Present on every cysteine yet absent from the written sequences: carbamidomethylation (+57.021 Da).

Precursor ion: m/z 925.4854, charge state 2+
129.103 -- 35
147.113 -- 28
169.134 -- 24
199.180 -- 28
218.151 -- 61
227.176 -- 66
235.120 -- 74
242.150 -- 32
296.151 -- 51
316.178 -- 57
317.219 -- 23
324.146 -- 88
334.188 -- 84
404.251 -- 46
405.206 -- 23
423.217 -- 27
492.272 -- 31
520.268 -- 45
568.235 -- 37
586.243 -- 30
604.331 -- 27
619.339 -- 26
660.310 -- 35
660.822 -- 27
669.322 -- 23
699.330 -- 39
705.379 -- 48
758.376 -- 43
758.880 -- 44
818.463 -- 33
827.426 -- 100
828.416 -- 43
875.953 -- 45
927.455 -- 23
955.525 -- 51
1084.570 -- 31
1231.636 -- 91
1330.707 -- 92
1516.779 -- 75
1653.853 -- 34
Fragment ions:
mz,ion
147.11,y1
218.15,y2
317.22,y3
404.25,y4
604.33,y6
705.38,y7
818.46,y8
955.53,y9
1084.57,y10
1231.64,y11
1330.71,y12
1516.78,y13
1653.85,y14
827.43,y14^2
875.95,y15^2
334.19,b3
520.27,b4
619.34,b5
129.10,y1-18
316.18,b3-18
758.38,b13-18^2
169.13,a2
492.27,a4
235.12,PH internal
296.15,HW-28 internal
324.15,HW internal
423.22,HWV internal
758.88,b13-18^2 iso1
Possible peptides:
  VPHWVFEHLTAESVAK | 0.99
Mods: none | Formula: C87H128N22O23 | Calculated mass: 1848.9523 Da | Mass error: +2.1 ppm | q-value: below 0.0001 | Protein match: Endonuclease (EndoG, Q7JXB9) | Protein's organism: Drosophila melanogaster | Neutral mass: 1848.956 Da

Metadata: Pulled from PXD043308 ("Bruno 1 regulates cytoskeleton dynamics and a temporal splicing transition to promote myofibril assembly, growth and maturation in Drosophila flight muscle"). The sample originates from Drosophila melanogaster. Recorded for this sample: material: flight muscle. Digest: trypsin. The peptide ions were fragmented by HCD; the mass spectrometer was Q Exactive HF.